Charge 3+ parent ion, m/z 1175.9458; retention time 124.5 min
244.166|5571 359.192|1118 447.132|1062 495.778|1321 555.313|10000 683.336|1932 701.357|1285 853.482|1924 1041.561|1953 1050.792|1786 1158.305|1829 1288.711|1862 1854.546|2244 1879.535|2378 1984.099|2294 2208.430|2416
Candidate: TIATENAPAAIGPYVQGVDLGSM[Oxidation]VITSGQIPVDPK
Confidence: 60%
Measured neutral mass: 3524.816 Da
Interpreted peaks: 555.313 = y5; 244.166 = y2; 1041.561 = y10; 683.336 = b7-H2O; 853.482 = y8; 701.357 = b7; 359.192 = y3

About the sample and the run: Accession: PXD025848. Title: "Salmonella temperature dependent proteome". The sample was obtained from Salmonella enterica subsp. enterica serovar Typhimurium str. 14028S. Experimental condition: strain: 14028s (NCTC 12023); genotype: wild type; material: whole cell lysate; treatment: growth temperature 20 °C; medium: LB medium. Cleavage enzyme: trypsin. The instrument was Q Exactive.